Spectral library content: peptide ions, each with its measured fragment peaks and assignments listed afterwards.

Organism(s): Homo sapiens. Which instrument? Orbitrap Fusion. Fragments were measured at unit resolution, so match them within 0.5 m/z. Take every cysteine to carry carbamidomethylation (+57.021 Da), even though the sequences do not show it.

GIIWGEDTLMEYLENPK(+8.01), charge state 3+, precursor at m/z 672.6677
159.11[515] imm. W
171.15[304] b2
185.16[275]
187.10[193]
199.14[108]
202.07[181]
213.16[130]
215.12[184]
217.14[132]
227.14[148]
230.10[250]
233.12[186]
234.16[193] y2-H2O
239.14[100]
243.15[178]
244.14[235]
249.19[174]
252.19[857] y2
261.12[240]
272.16[122]
277.16[130]
284.17[283] b3
300.24[224]
304.32[126]
312.12[133]
328.22[100]
330.10[99]
349.18[261] y3-NH3
356.20[99]
357.16[160]
366.22[569] y3
367.21[128] y3 13C
373.20[145]
377.14[329]
385.13[116]
386.17[152]
403.15[105]
406.19[118]
415.21[97]
424.20[102]
442.23[124]
460.27[156]
470.22[208] b4
471.21[180]
477.29[176] y4-H2O
478.27[112]
488.21[257]
489.20[115]
495.30[608] y4
496.23[112] y4 13C
498.32[151]
529.38[144]
543.24[104]
544.21[101]
554.31[96]
571.31[170]
572.23[123]
573.26[111]
589.24[108]
601.32[157]
608.43[703] y5
609.34[194] y5 13C
619.35[99]
628.36[149]
629.38[114]
646.38[188]
647.44[144]
656.44[94] b6
657.44[95]
658.48[119]
666.34[92]
684.31[124]
685.33[98]
686.38[98]
702.41[124]
727.53[119]
753.35[115] b7-H2O or y6-H2O
770.38[97]
771.43[999] y6 or b7
772.47[424]
815.47[139]
833.52[92]
854.40[126] b8-H2O
856.53[367]
867.63[197]
872.46[201] b8
873.43[133] b8 13C
882.44[116] y7-H2O
883.42[97]
900.51[701] y7
901.48[361] y7 13C
902.41[127]
969.56[252]
1030.71[109]
1031.52[493] y8
1032.52[391] y8 13C
1033.49[131]
1116.65[157] b10
1132.50[136]
1144.57[123] y9
Certainty: 99%

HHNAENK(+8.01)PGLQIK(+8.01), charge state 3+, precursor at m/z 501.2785
129.15[218]
130.10[135]
136.12[96]
137.10[999] y1-H2O
143.11[65]
147.09[159]
155.08[330] y1
167.03[71]
173.10[90]
175.14[76]
185.13[122]
187.09[72]
195.16[121] b3^2
201.11[78]
202.10[68]
215.14[90]
216.22[99]
217.08[161]
226.09[72]
230.16[99]
234.10[273]
240.14[97]
242.05[103]
247.13[96] a2
251.03[101]
252.10[132]
258.06[254]
268.13[203] y2
275.08[380] b2
276.09[102]
285.16[72]
327.31[71]
332.28[220] y6^2
343.14[75]
345.12[92]
351.22[164]
353.26[69]
368.29[73]
371.13[195] b3-H2O
372.11[79]
378.15[88]
379.19[148] y3-NH3
381.27[65]
389.19[107] b3
396.23[418] y3
397.24[138] y3 13C
402.40[71]
403.40[69]
411.25[120]
431.10[79]
436.15[71]
449.88[89]
452.31[104]
460.11[120]
461.18[121]
469.25[103]
470.11[92]
475.15[65]
483.16[86]
484.44[70]
492.33[100] y4-NH3
493.41[72]
495.39[69]
509.33[270] y4
510.36[72] y4 13C
512.42[67]
518.31[86]
520.04[79]
521.18[77]
531.50[84]
535.28[67]
542.94[113]
549.19[78]
550.36[136]
553.27[94]
558.33[67]
561.21[64]
562.40[95]
564.33[126]
565.38[75]
566.33[217] y5
567.27[68] y5 13C
571.32[70]
576.42[136]
577.31[67]
578.52[67]
587.04[131]
589.27[132] b5
590.16[67] b5 13C
600.34[72]
609.31[86]
621.73[90]
637.38[84]
662.44[86]
663.44[499] y6
664.49[251] y6 13C
665.68[86]
669.25[69]
703.16[102] b6
705.40[82]
Certainty: 99%

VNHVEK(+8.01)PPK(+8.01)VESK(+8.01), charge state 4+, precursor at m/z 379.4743
129.11[258]
130.12[95]
136.10[111]
137.09[999] y1-H2O
146.95[101]
155.06[202] y1
166.03[83]
169.05[58]
185.07[84]
186.06[67]
190.90[54]
195.13[59]
197.08[59] b2-NH3
201.12[79]
207.04[85]
209.10[106]
212.14[95]
218.16[68]
224.09[121]
229.07[53]
234.14[172]
235.06[398] y6^3
236.15[76]
237.11[98]
238.02[61]
242.11[302] y2
248.09[126]
251.08[61]
252.10[433]
253.08[66]
265.00[58]
266.08[56]
269.05[70]
275.12[67]
276.08[64]
282.32[53]
283.12[58]
300.26[108]
302.21[58]
306.14[67]
315.09[62]
316.24[65]
318.14[56]
331.14[222]
332.25[58]
333.20[92] b3-H2O
334.14[121] b3-NH3
335.08[59]
339.88[100]
348.14[81]
351.15[242] b3
352.27[151]
353.19[151]
362.05[61]
363.01[57]
368.28[55]
371.27[164] y3
372.14[53] y3 13C
391.22[85]
392.23[54]
393.19[71]
398.29[55]
399.07[53]
400.79[184] y7^2
404.14[123]
405.15[67]
410.86[82]
411.99[121]
416.59[59]
419.38[91]
420.18[74]
421.03[68]
422.11[65]
433.18[53] b4-NH3
435.06[107]
446.12[65]
447.11[79]
449.34[63]
452.03[61]
461.11[60]
462.14[133]
463.22[77]
465.70[56]
470.27[134] y4
473.78[62]
480.27[75]
488.38[53]
490.42[64]
505.81[82]
513.25[59]
559.31[86]
567.45[86]
591.36[53]
606.34[80] y5
646.23[66]
685.46[66]
703.43[231] y6
704.42[55] y6 13C
800.50[152] y7
801.35[76] y7 13C
Certainty: 99%

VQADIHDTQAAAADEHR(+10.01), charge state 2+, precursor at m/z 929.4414
155.00[151]
175.11[175]
185.13[339] y1
228.06[385] b2
253.02[229]
299.04[156] b3
300.09[120]
322.07[300] y2
410.17[205]
414.07[295] b4
437.18[130]
451.22[467] y3
456.06[197]
462.04[137]
470.15[120]
482.23[153]
499.17[129] a5
511.23[168]
548.17[121] y4-H2O
565.34[259]
566.31[353] y4
567.20[159] y4 13C
574.27[192]
585.87[128]
602.97[130]
617.87[129]
629.56[120]
636.31[123] a6
637.22[321] y5
640.06[152]
653.22[139]
653.97[187]
657.09[186]
666.36[563] y12^2
675.26[156]
676.25[247]
708.29[334] y6
709.32[259]
710.45[213]
719.30[126]
720.57[246]
722.81[297] y13^2
731.29[145]
739.05[269]
747.16[210]
756.48[161]
757.43[159]
771.56[210]
774.40[196]
775.40[265]
779.27[582] y7 or b7
780.50[262]
782.66[271]
793.36[183]
806.35[145]
809.57[120]
816.07[429] y15^2
849.12[128]
850.27[252] y8
851.11[309]
860.32[229]
871.71[132]
873.18[496]
877.31[119]
881.20[127]
886.47[175]
898.06[271]
898.91[140]
903.27[124]
911.56[335]
912.38[144]
919.37[121]
920.52[644] precursor-H2O^2
961.28[130]
962.27[135]
967.41[141]
975.15[133]
978.39[271] y9
979.30[176] y9 13C
980.41[134]
984.39[125]
988.01[225]
990.28[121]
1032.23[134]
1079.43[633] y10
1080.45[466] y10 13C
1131.33[171]
1158.54[237]
1160.32[139]
1175.64[137]
1176.51[216]
1177.52[153]
1194.45[999] y11
1195.49[333] y11 13C
1206.46[161]
1221.68[133]
1331.51[896] y12
1332.53[463] y12 13C
1333.76[186]
1630.63[125] y15
Certainty: 99%

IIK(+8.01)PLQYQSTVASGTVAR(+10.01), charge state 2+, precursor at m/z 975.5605
183.16[77]
185.12[76] y1
199.13[184] a2
211.11[68]
226.15[24]
227.15[61] b2
228.13[25]
234.16[25]
242.17[27]
244.15[112]
245.12[39]
250.18[75]
261.06[24]
262.12[23]
275.08[27]
292.10[24]
329.25[45]
339.16[206]
340.17[38]
347.23[52]
355.20[68] y3
356.20[32]
358.12[50]
359.20[23]
373.21[23]
374.14[24]
375.25[39]
443.23[26] b4-NH3
458.25[38]
460.33[32] b4
471.24[38]
472.13[32]
474.24[37]
475.25[28]
488.28[31]
502.26[68]
504.26[28]
505.18[27]
513.31[43] y5
573.44[35] b5
600.33[89] y6
601.24[30] y6 13C
602.29[28]
603.33[32]
616.39[26]
617.30[23]
618.30[53]
619.24[40]
630.30[46]
638.37[36]
671.40[161] y7
672.29[43] y7 13C
680.47[40]
689.42[29] y13^2
701.42[34] b6
732.38[43]
733.35[23]
770.49[79] y8
771.47[31] y8 13C
785.85[27]
786.47[41]
794.62[340] y15^2
853.68[167] y16-H2O^2
854.53[33]
862.62[768] y16^2
863.49[44]
864.51[28] b7
871.47[118] y9
872.48[36] y9 13C
899.39[31]
919.24[53]
940.47[26] y10-H2O
957.45[92]
958.50[318] y10
959.48[100] y10 13C
966.81[45]
1068.55[34] y11-H2O
1069.56[43] y11-NH3
1085.56[30]
1086.57[319] y11
1087.55[111] y11 13C
1248.76[25]
1249.58[461] y12
1250.60[240] y12 13C
1251.67[33]
1359.63[28] y13-H2O
1360.61[65] y13-NH3
1361.61[33] y13-NH3 13C
1377.64[260] y13
1378.65[152] y13 13C
1490.73[117] y14
1491.72[73] y14 13C
1569.71[33]
1570.76[51] y15-NH3
1586.83[69]
1587.77[999] y15
1588.74[827] y15 13C
1589.72[99]
1723.83[48]
1724.81[38]
Certainty: 99%